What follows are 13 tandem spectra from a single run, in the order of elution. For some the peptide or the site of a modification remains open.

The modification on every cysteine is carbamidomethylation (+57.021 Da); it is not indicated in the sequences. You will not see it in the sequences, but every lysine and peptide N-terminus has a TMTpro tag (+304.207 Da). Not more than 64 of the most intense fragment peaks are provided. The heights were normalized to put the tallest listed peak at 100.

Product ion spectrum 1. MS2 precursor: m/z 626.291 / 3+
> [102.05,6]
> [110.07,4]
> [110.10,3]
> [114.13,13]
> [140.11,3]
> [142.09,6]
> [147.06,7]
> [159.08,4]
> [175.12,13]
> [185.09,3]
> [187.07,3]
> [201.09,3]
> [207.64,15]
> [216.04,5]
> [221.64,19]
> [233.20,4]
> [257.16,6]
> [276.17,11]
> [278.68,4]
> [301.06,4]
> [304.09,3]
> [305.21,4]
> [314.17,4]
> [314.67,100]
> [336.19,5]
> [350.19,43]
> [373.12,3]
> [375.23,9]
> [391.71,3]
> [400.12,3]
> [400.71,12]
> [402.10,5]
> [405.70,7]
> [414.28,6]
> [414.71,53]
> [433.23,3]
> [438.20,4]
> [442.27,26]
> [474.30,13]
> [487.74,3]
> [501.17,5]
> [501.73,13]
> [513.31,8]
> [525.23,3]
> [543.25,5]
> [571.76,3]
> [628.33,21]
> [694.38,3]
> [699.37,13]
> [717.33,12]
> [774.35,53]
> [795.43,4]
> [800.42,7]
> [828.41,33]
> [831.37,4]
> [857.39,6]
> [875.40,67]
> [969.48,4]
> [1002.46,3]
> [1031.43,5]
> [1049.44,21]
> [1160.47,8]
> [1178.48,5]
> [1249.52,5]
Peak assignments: no assignments
Ranked matches: no peptide assigned

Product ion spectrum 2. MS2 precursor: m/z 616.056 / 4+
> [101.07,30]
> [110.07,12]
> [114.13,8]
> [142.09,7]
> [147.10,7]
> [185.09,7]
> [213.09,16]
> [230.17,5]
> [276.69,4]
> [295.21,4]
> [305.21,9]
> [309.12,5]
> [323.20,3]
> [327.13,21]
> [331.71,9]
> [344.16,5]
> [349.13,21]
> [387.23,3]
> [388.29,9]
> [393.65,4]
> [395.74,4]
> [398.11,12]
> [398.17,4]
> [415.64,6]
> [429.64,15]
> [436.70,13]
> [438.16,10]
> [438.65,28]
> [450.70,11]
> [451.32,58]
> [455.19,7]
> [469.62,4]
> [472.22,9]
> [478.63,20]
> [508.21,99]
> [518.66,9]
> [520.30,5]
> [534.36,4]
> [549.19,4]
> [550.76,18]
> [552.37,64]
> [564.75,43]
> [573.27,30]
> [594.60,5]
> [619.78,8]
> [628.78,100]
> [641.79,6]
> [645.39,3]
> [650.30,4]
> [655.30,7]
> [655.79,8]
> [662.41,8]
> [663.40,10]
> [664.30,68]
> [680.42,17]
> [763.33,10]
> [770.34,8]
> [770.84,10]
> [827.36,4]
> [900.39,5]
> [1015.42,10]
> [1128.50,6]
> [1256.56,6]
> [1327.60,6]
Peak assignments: 101.07 is imm. Q, 110.07 is imm. H, 185.09 is internal-PD-CO, 213.09 is internal-PD, 276.69 is y2^2, 305.21 is intact tag, 327.13 is internal-PDN, 331.71 is y3-H2O^2, 395.74 is y4-H2O^2, 398.17 is internal-APDN, 450.70 is b4^2, 451.32 is y1, 455.19 is internal-PDNQ, 508.21 is b5^2, 520.30 is b2, 534.36 is y2-H2O, 552.37 is y2, 564.75 is b6^2, 619.78 is b7-H2O^2, 628.78 is b7^2, 655.30 is b8-H2O^2, 655.79 is b8-NH3^2, 662.41 is y3-H2O, 663.40 is y3-NH3, 664.30 is b8^2, 680.42 is y3, 763.33 is b3, 770.34 is b10^2, 770.84 is b10^2 isotope, 827.36 is b11^2, 900.39 is b4, 1015.42 is b5, 1128.50 is b6, 1256.56 is b7, 1327.60 is b8
Ranked matches:
1. SQY[Phospho]HDLQAPDNQQTK [0.99]
Theoretical neutral mass: 2460.1932 Da | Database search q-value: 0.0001

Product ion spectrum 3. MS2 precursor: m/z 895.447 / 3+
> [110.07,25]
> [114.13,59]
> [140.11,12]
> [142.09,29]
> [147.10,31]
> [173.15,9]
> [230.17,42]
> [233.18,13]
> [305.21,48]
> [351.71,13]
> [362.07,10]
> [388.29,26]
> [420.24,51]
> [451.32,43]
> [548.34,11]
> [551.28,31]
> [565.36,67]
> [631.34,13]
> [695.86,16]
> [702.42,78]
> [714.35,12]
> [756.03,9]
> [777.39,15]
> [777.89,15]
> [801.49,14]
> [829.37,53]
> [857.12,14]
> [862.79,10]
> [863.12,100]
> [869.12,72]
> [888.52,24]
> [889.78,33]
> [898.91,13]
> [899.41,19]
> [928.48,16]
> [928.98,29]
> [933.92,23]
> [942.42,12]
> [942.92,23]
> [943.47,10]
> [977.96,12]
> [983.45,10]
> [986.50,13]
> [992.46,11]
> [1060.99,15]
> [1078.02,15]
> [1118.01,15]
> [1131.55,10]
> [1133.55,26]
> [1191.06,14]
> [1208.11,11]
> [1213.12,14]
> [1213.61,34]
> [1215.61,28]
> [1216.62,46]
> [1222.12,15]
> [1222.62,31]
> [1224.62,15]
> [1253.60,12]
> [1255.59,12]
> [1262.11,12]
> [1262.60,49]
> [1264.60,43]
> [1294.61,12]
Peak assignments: 110.07 is imm. H, 305.21 is intact tag, 351.71 is y3^2, 420.24 is b1, 451.32 is y1, 548.34 is y2-NH3, 551.28 is b2, 565.36 is y2, 631.34 is b5^2, 695.86 is b6^2, 702.42 is y3, 714.35 is b3, 777.39 is b7^2, 777.89 is b7^2 isotope, 801.49 is y4, 829.37 is b4, 862.79 is parent-H3PO4^3, 888.52 is y5, 889.78 is parent-NH3^3, 898.91 is b8^2, 899.41 is b8^2 isotope, 928.48 is y9^2, 928.98 is y9^2 isotope, 942.42 is b9^2, 942.92 is b9^2 isotope, 1131.55 is y6, 1294.61 is y7
Ranked matches:
1. DMYDKEYY[Phospho]SVHNK [0.98]
Theoretical neutral mass: 2683.3175 Da

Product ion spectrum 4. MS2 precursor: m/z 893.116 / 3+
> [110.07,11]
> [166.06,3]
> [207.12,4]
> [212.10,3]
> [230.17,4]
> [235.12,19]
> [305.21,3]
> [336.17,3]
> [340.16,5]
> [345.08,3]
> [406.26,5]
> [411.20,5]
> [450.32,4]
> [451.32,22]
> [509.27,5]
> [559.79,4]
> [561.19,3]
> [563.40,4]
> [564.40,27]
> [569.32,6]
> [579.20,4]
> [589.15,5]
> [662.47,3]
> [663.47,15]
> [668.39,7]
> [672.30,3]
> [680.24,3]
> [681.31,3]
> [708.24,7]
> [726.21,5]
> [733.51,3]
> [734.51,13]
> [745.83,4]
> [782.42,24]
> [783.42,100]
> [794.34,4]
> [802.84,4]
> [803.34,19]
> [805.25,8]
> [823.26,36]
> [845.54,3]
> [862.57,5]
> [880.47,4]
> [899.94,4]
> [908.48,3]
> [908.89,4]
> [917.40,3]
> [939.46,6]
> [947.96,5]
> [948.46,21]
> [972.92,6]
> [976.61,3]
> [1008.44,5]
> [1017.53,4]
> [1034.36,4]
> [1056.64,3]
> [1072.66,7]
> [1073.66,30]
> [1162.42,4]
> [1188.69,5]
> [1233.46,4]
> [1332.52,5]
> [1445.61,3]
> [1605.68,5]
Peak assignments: no assignments
Ranked matches: not identified

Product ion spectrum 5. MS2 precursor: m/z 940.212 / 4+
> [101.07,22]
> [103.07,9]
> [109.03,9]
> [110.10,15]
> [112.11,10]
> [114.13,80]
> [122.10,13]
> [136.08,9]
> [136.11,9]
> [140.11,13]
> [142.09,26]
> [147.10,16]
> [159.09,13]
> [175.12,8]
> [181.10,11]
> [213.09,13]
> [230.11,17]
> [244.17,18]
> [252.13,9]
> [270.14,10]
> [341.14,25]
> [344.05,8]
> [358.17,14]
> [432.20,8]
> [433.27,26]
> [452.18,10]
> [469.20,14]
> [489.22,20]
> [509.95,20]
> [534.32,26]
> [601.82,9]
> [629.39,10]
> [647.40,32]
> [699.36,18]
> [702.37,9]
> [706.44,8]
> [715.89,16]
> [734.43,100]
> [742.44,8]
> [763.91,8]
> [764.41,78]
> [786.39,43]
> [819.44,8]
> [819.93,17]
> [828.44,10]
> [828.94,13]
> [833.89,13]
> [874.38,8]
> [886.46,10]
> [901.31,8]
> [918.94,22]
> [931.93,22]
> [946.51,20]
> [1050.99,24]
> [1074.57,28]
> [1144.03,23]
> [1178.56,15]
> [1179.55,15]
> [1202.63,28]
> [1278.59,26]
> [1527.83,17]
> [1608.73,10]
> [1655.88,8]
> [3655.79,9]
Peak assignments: 101.07 is imm. Q, 136.08 is imm. Y, 159.09 is imm. W, 175.12 is y1, 213.09 is internal-PD, 252.13 is internal-PTA-H2O, 270.14 is internal-PTA, 341.14 is internal-PDQ, 432.20 is y3, 433.27 is b1, 469.20 is internal-PDQQ, 489.22 is y4, 509.95 is y11^3, 534.32 is b2, 629.39 is b3-H2O, 647.40 is b3, 699.36 is y6, 706.44 is a4, 715.89 is y10^2, 734.43 is b4, 742.44 is internal-PPKD, 764.41 is y11^2, 786.39 is y7, 819.44 is y12-H2O^2, 819.93 is y12-NH3^2, 828.44 is y12^2, 828.94 is y12^2 isotope, 946.51 is b6, 1050.99 is y15^2, 1074.57 is b7, 1144.03 is y16^2, 1179.55 is y17^2, 1202.63 is b8, 1278.59 is y19^2, 1527.83 is y11, 1655.88 is y12
Ranked matches:
1. QTLSPDQQPTAWSY[Phospho]DQPPKDSPLGPCR [0.99]
Theoretical neutral mass: 3756.8104 Da

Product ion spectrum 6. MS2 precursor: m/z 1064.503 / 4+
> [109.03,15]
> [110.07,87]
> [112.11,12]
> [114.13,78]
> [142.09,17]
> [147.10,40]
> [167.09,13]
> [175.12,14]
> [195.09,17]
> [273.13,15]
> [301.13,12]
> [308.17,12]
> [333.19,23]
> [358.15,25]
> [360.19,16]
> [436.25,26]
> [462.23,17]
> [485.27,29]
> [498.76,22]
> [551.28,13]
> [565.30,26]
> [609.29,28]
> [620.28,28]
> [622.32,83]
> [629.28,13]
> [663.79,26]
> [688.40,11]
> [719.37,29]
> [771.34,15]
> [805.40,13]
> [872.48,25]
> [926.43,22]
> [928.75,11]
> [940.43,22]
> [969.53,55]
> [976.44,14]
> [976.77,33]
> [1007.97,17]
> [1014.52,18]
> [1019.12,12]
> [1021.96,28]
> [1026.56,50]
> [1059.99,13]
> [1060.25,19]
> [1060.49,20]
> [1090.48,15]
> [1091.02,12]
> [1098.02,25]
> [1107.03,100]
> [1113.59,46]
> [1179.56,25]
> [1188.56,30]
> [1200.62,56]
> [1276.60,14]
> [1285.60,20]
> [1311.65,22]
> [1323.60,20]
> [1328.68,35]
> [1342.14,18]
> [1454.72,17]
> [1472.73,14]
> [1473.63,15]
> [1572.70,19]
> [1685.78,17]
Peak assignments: 110.07 is imm. H, 167.09 is internal-GH-CO, 175.12 is y1, 195.09 is internal-GH, 273.13 is internal-HY-CO, 301.13 is internal-HY, 308.17 is internal-IGH, 333.19 is y3, 358.15 is internal-GHY, 436.25 is b1, 462.23 is y4, 485.27 is y9^2, 565.30 is b2, 622.32 is b3, 688.40 is y6, 719.37 is b4, 805.40 is y15^2, 872.48 is y8, 940.43 is b14^2, 969.53 is y9, 976.44 is b23^3, 976.77 is b23^3 isotope, 1019.12 is b24^3, 1021.96 is b15^2, 1026.56 is y10, 1059.99 is parent-H2O^4, 1060.25 is parent-NH3^4, 1060.49 is parent-NH3^4 isotope, 1098.02 is y21-H2O^2, 1107.03 is y21^2, 1113.59 is y11, 1188.56 is y22^2, 1200.62 is y12, 1276.60 is y24-H2O^2, 1285.60 is y24^2, 1311.65 is y13-NH3, 1323.60 is b21^2, 1328.68 is y13, 1342.14 is y25^2, 1473.63 is b10, 1572.70 is b11, 1685.78 is b12
Ranked matches:
1. MEGPPPT[Phospho]YSEVIGHYPGSSFQH[Oxidation]QQSSGPPSLLEGTR [0.75]
2. MEGPPPT[Phospho]YSEVIGHYP[Oxidation]GSSFQHQQSSGPPSLLEGTR [0.20]
Same sequence; the site is what is uncertain.

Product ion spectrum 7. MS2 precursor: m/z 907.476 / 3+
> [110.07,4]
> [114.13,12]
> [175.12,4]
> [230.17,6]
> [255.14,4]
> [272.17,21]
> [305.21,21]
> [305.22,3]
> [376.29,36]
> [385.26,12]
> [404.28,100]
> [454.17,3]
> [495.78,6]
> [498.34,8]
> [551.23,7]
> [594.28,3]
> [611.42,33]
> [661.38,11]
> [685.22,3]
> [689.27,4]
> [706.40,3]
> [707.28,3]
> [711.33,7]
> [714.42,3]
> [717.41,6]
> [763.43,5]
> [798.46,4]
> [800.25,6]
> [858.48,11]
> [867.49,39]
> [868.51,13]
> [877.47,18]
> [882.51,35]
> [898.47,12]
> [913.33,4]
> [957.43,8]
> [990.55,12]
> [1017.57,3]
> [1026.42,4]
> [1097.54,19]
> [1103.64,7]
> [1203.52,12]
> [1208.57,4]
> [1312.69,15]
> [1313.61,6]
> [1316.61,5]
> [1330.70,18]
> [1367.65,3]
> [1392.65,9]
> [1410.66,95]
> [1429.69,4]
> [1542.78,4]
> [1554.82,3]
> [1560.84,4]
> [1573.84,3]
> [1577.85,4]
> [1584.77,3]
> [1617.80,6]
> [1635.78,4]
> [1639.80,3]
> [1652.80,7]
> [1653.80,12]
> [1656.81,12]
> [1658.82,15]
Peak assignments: 175.12 is y1, 255.14 is y2-NH3, 272.17 is y2, 305.21 is intact tag, 385.26 is y3, 498.34 is y4
Ranked matches:
1. CFT[Phospho]VLACSSPDRLLAFLLPR [0.30]
2. VSSQGNLIPARPAPAPPLYS[Phospho]SLT [0.25]
3. CFTVLACSS[Phospho]PDRLLAFLLPR [0.15]
4. CFTVLACS[Phospho]SPDRLLAFLLPR [0.10]
5. another sequence or form [0.20]

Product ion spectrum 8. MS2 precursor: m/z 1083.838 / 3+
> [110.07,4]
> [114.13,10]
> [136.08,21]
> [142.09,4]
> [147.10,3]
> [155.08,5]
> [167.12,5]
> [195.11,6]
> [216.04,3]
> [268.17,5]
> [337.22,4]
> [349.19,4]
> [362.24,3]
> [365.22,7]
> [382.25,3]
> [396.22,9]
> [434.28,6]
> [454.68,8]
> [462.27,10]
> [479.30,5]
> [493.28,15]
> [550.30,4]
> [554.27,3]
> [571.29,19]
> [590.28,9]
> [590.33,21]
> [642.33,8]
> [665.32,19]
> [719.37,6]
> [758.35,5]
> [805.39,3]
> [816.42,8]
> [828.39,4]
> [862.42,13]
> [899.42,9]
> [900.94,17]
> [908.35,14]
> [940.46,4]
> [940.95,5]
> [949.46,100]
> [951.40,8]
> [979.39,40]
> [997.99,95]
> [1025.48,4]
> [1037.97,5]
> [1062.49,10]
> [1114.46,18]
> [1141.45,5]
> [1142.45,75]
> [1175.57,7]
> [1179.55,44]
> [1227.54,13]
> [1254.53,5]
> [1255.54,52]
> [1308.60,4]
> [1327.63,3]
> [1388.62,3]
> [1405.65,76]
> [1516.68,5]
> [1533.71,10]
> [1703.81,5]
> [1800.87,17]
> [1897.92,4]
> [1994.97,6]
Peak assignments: 136.08 is imm. Y, 155.08 is internal-PG, 167.12 is internal-PP-CO, 195.11 is internal-PP, 216.04 is imm. Y(ph), 268.17 is internal-PGL, 349.19 is internal-PPPG, 362.24 is b1, 365.22 is internal-PPGL, 396.22 is internal-PGLQ, 462.27 is internal-PPPGL, 493.28 is internal-PPGLQ, 550.30 is b3, 554.27 is y5-NH3, 571.29 is y5, 590.28 is y11^2, 590.33 is internal-PPPGLQ, 642.33 is y6, 665.32 is b4, 758.35 is y14-H2O^2, 805.39 is y7, 862.42 is y8, 900.94 is y17^2, 908.35 is b5, 940.46 is y18-H2O^2, 940.95 is y18-NH3^2, 949.46 is y18^2, 951.40 is a6, 979.39 is b6, 997.99 is y19^2, 1025.48 is y9, 1114.46 is a7, 1142.45 is b7, 1179.55 is y11, 1227.54 is a8, 1255.54 is b8, 1308.60 is y12, 1388.62 is y13-NH3, 1405.65 is y13, 1516.68 is y14-NH3, 1533.71 is y14, 1703.81 is y16, 1800.87 is y17, 1897.92 is y18, 1994.97 is y19
Ranked matches:
1. GGMDY[Phospho]AYIPPPGLQPEPGYGYAPNQGR [0.98]
Theoretical neutral mass: 3248.4963 Da

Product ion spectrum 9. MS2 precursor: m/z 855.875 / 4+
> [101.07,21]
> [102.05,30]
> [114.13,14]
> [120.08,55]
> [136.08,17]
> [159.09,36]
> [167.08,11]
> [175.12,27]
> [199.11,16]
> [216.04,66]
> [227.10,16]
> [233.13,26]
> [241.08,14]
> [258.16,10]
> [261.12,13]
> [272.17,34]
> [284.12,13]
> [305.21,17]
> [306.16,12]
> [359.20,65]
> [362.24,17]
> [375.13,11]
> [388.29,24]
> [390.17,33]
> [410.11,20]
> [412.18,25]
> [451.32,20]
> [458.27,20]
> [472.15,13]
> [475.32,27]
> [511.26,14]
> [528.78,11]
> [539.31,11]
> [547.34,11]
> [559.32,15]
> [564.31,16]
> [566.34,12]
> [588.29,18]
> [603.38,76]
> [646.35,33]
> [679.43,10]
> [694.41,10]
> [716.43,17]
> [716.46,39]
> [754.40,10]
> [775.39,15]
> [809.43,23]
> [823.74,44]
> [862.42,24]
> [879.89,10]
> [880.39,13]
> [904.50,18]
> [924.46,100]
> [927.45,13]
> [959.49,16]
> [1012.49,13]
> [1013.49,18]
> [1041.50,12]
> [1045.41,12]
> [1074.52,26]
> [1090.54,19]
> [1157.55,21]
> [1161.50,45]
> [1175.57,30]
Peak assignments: 101.07 is imm. Q, 102.05 is imm. E, 136.08 is imm. Y, 175.12 is y1, 216.04 is imm. Y(ph), 272.17 is y2, 284.12 is internal-PEG, 305.21 is intact tag, 359.20 is y3, 362.24 is b1, 390.17 is internal-PYE, 412.18 is internal-PEGQ, 458.27 is y4, 472.15 is internal-LY[Phospho]D, 475.32 is b2, 559.32 is y5, 603.38 is b3, 646.35 is y6, 716.46 is b4, 775.39 is y7, 862.42 is y8, 879.89 is y17-H3PO4^2, 880.39 is y17-H3PO4^2 isotope, 959.49 is b5, 1074.52 is b6, 1157.55 is b7-H2O, 1161.50 is y11-H3PO4, 1175.57 is b7
Ranked matches:
1. GIQLY[Phospho]DTPYEPEGQSVDS[Phospho]DSESTVSPR [0.95]
Theoretical neutral mass: 3419.4656 Da

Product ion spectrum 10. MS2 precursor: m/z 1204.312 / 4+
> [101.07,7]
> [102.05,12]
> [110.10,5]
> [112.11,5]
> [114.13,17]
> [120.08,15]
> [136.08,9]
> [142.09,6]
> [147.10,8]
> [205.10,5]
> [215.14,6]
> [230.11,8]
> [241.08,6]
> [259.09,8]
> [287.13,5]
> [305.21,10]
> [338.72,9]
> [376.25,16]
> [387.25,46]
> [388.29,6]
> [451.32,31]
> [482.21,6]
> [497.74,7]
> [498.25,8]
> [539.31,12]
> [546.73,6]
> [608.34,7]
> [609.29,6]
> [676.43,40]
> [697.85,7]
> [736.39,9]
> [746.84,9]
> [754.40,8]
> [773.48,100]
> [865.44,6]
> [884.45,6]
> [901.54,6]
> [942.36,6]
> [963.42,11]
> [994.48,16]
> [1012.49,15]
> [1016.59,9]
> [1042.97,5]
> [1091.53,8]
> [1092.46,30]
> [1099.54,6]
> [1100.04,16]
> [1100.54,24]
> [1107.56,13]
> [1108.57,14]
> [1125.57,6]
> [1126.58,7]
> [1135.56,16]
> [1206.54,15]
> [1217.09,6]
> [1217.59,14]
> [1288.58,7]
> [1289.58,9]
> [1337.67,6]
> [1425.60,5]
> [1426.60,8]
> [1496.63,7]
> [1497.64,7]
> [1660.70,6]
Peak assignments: 101.07 is imm. Q, 102.05 is imm. E, 120.08 is imm. F, 136.08 is imm. Y, 205.10 is internal-GF, 215.14 is internal-IT, 230.11 is internal-TQ, 241.08 is internal-EE-H2O, 259.09 is internal-EE, 287.13 is internal-TQG, 305.21 is intact tag, 338.72 is y3^2, 376.25 is b1, 387.25 is y4^2, 451.32 is y1, 539.31 is b2, 608.34 is b3-H3PO4, 676.43 is y3, 736.39 is b4-H3PO4, 773.48 is y4, 865.44 is b5-H3PO4, 901.54 is y5, 963.42 is b5, 994.48 is b6-H3PO4, 1092.46 is b6, 1107.56 is b7-H3PO4, 1108.57 is b7-H3PO4 isotope, 1288.58 is b8-H2O, 1289.58 is b8-H2O isotope
Ranked matches:
1. AYS[Phospho]QEEITQGFEETGDTLYAPY[Phospho]STHFQLQNQPPQK [0.35]
2. AYS[Phospho]QEEITQGFEETGDTLY[Phospho]APYSTHFQLQNQPPQK [0.30]
3. AYS[Phospho]QEEIT[Phospho]QGFEETGDTLYAPYSTHFQLQNQPPQK [0.10]
4. another sequence or form [0.25]
Same sequence; the site is what is uncertain.

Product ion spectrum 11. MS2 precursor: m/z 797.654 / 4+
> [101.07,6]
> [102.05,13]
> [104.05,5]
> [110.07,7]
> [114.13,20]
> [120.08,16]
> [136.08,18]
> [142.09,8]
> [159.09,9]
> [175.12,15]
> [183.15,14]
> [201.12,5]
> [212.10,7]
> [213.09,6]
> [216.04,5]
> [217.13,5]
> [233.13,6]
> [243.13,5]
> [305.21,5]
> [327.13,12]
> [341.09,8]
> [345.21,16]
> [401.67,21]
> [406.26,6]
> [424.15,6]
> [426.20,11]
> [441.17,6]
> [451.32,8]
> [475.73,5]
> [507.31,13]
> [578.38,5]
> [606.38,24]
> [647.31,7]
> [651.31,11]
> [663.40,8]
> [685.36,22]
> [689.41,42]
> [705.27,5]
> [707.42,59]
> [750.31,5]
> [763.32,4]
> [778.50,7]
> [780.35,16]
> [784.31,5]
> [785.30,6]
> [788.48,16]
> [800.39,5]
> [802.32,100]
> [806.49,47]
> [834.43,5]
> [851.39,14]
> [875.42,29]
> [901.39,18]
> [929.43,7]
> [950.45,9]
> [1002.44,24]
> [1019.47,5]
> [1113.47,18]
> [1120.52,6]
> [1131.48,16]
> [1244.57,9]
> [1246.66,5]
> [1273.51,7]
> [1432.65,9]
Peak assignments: 102.05 is imm. E, 136.08 is imm. Y, 159.09 is imm. W, 175.12 is y1, 201.12 is internal-TV, 212.10 is internal-PN, 216.04 is imm. Y(ph), 243.13 is internal-IE, 305.21 is intact tag, 327.13 is internal-PND, 341.09 is internal-PY[Phospho], 401.67 is y5^2, 406.26 is b1, 426.20 is internal-VPND, 441.17 is internal-PNDGG, 507.31 is b2, 578.38 is a3, 606.38 is b3, 689.41 is b4-H2O, 705.27 is y4, 707.42 is b4, 778.50 is a5, 784.31 is y5-H2O, 785.30 is y5-NH3, 788.48 is b5-H2O, 802.32 is y5, 806.49 is b5, 901.39 is y6, 1002.44 is y7, 1019.47 is y18-H2O^2, 1113.47 is y8-H2O, 1131.48 is y8, 1244.57 is y9, 1246.66 is b10, 1432.65 is y11
Ranked matches:
1. TTVTVPNDGGPIEAVSTIETVPY[Phospho]WTR [0.99]
Theoretical neutral mass: 3186.5811 Da | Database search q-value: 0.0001

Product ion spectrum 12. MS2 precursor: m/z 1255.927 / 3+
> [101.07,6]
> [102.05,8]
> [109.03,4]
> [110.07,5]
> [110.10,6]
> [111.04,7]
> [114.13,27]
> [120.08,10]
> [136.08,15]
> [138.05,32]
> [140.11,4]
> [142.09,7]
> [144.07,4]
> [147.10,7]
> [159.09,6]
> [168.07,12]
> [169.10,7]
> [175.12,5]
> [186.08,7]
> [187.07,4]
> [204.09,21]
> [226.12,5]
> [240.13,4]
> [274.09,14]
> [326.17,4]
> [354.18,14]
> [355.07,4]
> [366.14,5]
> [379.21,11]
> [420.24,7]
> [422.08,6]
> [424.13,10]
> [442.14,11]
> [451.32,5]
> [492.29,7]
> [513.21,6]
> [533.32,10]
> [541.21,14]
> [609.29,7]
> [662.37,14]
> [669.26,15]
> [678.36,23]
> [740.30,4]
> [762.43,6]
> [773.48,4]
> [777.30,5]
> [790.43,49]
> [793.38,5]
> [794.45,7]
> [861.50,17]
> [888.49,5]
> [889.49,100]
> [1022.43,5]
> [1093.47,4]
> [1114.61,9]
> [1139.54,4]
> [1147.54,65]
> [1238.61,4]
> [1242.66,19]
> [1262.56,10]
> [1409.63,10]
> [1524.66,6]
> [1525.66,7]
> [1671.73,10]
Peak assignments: 101.07 is imm. Q, 102.05 is imm. E, 120.08 is imm. F, 136.08 is imm. Y, 175.12 is y1, 187.07 is internal-GE, 226.12 is internal-PQ, 354.18 is internal-PQQ, 379.21 is y3, 420.24 is b1, 424.13 is internal-PTY[Phospho]-H2O, 442.14 is internal-PTY[Phospho], 492.29 is y4, 533.32 is b2, 541.21 is internal-PTY[Phospho]V, 662.37 is b3, 669.26 is internal-PTY[Phospho]VQ, 678.36 is y6, 740.30 is internal-PTY[Phospho]VQA, 762.43 is a4, 790.43 is b4, 793.38 is y7, 861.50 is a5, 889.49 is b5, 1114.61 is b7, 1147.54 is y10, 1242.66 is b8, 1262.56 is y11, 1409.63 is y12, 1524.66 is y13, 1525.66 is y13 isotope, 1671.73 is y14
Ranked matches:
1. DIEQVPQQPTY[Phospho]VQALFDFDPQEDGELGFR [0.90]
2. DIEQVPQQPT[Phospho]YVQALFDFDPQEDGELGFR [0.05]
Same sequence; the site is what is uncertain.
Theoretical neutral mass: 3764.7572 Da

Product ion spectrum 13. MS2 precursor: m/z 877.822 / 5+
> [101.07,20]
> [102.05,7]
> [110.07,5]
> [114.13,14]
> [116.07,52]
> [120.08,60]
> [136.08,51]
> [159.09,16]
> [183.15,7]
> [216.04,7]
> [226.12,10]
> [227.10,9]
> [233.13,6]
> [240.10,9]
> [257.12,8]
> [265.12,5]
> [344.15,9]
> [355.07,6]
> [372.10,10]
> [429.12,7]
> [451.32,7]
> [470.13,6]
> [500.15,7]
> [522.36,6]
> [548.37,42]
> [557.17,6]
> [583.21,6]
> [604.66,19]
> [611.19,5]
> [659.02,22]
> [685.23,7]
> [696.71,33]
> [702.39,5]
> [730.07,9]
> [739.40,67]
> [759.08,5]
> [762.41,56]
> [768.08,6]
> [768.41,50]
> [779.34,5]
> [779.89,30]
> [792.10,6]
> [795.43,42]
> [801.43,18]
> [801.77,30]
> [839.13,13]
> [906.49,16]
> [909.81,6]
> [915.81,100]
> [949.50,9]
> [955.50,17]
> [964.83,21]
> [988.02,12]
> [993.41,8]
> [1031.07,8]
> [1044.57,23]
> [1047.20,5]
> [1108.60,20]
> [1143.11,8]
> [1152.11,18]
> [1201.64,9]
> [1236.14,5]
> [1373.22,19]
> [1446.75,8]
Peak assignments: 101.07 is imm. Q, 102.05 is imm. E, 116.07 is y1, 120.08 is imm. F, 136.08 is imm. Y, 216.04 is imm. Y(ph), 226.12 is y2-H2O, 227.10 is y2-NH3, 257.12 is internal-QQ, 344.15 is internal-LDD, 604.66 is b10^3, 659.02 is b11^3, 696.71 is b12^3, 739.40 is b13^3, 768.41 is b14^3, 801.43 is b15^3, 801.77 is b15^3 isotope, 839.13 is b16^3, 906.49 is b10^2, 915.81 is b18^3, 964.83 is b19^3, 988.02 is b11^2, 1044.57 is b12^2, 1108.60 is b13^2, 1143.11 is b14-H2O^2, 1152.11 is b14^2, 1201.64 is b15^2, 1373.22 is b18^2, 1446.75 is b19^2
Ranked matches:
1. EKAEERPTFDYLQSVLDDFY[Phospho]TATEGQYQQQP [0.45]
2. EKAEERPTFDYLQSVLDDFYTATEGQY[Phospho]QQQP [0.40]
3. another sequence or form [0.15]
Same sequence; the site is what is uncertain.

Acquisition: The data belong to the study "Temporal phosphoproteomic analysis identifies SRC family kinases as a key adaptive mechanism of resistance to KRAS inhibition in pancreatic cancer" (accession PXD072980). The sample originates from Homo sapiens. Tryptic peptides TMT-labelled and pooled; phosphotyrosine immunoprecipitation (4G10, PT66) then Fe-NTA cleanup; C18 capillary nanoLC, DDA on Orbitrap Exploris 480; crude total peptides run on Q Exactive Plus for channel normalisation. Experimental condition: strain: Panc 04.03; material: pancreatic cancer cells. The protease here was trypsin. Tandem mass spectra were obtained on Orbitrap Exploris 480 by means of HCD fragmentation.